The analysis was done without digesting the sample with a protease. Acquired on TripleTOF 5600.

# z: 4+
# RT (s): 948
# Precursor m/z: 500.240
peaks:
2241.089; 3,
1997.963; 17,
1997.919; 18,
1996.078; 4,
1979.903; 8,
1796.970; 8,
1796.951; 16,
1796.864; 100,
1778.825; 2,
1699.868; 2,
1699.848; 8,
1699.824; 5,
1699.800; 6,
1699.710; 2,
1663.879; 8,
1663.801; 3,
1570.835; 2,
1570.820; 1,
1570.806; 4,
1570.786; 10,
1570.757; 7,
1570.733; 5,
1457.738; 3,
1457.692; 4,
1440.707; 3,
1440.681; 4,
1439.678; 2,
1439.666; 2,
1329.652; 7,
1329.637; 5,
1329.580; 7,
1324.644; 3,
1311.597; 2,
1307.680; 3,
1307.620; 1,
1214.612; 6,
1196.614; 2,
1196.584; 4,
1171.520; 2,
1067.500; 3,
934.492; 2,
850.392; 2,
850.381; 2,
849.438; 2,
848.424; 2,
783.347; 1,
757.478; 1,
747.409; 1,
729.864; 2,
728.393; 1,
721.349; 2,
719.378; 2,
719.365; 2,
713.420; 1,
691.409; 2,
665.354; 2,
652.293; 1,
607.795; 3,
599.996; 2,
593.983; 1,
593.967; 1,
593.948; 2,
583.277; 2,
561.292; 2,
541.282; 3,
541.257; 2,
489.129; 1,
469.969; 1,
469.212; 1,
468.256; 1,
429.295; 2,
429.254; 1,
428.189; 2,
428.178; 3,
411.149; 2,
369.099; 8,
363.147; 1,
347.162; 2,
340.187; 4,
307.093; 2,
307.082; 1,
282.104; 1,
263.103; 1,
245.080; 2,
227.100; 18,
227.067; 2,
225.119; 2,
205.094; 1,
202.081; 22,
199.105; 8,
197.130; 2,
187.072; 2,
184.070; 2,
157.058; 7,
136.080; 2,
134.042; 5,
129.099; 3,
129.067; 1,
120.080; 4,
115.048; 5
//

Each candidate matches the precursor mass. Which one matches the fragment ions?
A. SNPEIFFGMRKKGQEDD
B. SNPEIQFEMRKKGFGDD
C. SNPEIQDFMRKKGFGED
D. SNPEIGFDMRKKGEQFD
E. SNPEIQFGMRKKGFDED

C, namely SNPEIQDFMRKKGFGED. For the b and y ions, the match counts are 10 for A, 10 for B, 14 for C, 9 for D and 10 for E.

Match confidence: confident
Annotated peaks: [(1796.86, "y15"), (202.08, "b2"), (227.10, "internal PE"), (1997.92, "prec"), (199.11, "internal PE-CO"), (1570.76, "y13"), (1214.61, "y10"), (1699.80, "y14"), (134.04, "y1"), (1329.64, "y11"), (1196.58, "y10-H2O"), (120.08, "immonium F"), (340.19, "internal PEI"), (1457.69, "y12"), (1440.68, "y12-NH3"), (607.80, "y10^2"), (428.18, "b4"), (1067.50, "y9"), (1457.74, "b12-NH3"), (245.08, "y2-H2O"), (1311.60, "y11-H2O"), (850.39, "y14^2"), (1439.68, "y12-H2O"), (1778.83, "y15-H2O"), (184.07, "b2-H2O"), (583.28, "internal PEIQD"), (187.07, "internal GE"), (541.26, "b5"), (411.15, "b4-NH3"), (282.10, "b3-NH3"), (652.29, "y6"), (205.09, "internal GF"), (263.10, "internal DF")]